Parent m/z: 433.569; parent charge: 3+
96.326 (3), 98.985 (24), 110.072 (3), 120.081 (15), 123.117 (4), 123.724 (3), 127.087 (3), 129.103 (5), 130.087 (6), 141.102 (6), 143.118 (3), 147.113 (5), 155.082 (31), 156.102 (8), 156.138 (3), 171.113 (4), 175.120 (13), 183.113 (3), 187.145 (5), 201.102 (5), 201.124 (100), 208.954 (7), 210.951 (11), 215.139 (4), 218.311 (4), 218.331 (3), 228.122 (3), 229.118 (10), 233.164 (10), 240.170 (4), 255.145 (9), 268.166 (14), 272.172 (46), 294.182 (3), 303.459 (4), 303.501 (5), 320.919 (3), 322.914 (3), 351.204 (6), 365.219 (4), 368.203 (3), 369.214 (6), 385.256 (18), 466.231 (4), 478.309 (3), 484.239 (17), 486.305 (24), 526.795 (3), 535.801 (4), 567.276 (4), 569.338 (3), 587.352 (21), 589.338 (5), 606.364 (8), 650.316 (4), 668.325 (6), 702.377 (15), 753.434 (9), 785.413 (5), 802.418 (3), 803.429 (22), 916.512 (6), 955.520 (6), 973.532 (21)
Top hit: DIPGLTDTTIPR
Certainty: 0.99
Alternatives: n/a
PTMs: none; Bonds covered: 10 of 11; Observed mass: 1297.685 Da
Interpreted peaks: a2 (201.124); y2 (272.172); internal PG (155.082); y4 (486.305); y7 (803.429); y9 (973.532); y5 (587.352); y3 (385.256); internal PGLTD (484.239); y6 (702.377); internal IPG (268.166); y1 (175.120); b2 (229.118); y2-NH3 (255.145); internal PGLT (369.214); y8 (916.512); y9-H2O (955.520); internal LT-CO (187.145); y7-H2O (785.413); internal LT (215.139); internal GL (171.113); y10(2+) (535.801); internal PG-CO (127.087); internal GL-CO (143.118); y5-H2O (569.338); y5(2+) (294.182); y10-H2O(2+) (526.795)

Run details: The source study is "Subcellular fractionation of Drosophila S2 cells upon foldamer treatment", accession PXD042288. The origin of the sample is Drosophila melanogaster. Protein cleavage by trypsin. Instrument = Q Exactive HF; fragmentation = HCD.